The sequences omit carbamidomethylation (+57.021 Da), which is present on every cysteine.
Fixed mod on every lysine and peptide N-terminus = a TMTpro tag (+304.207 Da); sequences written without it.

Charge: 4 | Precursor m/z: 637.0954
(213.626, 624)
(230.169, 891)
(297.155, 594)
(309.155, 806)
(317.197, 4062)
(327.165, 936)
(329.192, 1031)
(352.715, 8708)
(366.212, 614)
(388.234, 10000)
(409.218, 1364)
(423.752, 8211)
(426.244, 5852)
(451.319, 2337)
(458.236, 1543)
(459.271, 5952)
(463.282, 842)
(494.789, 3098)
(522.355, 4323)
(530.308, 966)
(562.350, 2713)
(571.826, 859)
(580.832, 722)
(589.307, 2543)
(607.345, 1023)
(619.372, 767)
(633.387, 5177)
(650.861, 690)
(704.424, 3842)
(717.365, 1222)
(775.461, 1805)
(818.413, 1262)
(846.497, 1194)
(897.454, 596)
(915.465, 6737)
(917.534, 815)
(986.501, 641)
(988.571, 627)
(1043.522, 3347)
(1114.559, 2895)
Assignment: GTVAAAAAAATASIAGAPTQYPPGR
P(correct): 99%
Mods: only the fixed ones; Formula: C105[13C]7H182N30[15N]2O35; Calculated monoisotopic mass: 2544.3621 Da; Mass error: -3.8 ppm; Explained intensity: 48%; Protein: Small nuclear ribonucleoprotein-associated proteins B and B' (SNRPB, P14678); Location: 148-172
Peak identities:
mz,ion
329.192,y3
426.244,y4
213.626,y4^2
589.307,y5
717.365,y6
818.413,y7
915.465,y8
458.236,y8^2
986.501,y9
1043.522,y10
1114.559,y11
463.282,b2
562.350,b3
633.387,b4
704.424,b5
775.461,b6
846.497,b7
917.534,b8
988.571,b9
409.218,y4-NH3
897.454,y8-H2O
297.155,AGAP internal
309.155,PTQ-H2O internal
327.165,PTQ internal

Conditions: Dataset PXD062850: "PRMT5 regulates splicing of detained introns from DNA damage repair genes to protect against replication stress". The origin of the sample is Homo sapiens. The sample: material: Merkel cell carcinoma cells. Proteins were subjected to digestion with trypsin. MS/MS on Orbitrap Eclipse, fragmentation by HCD.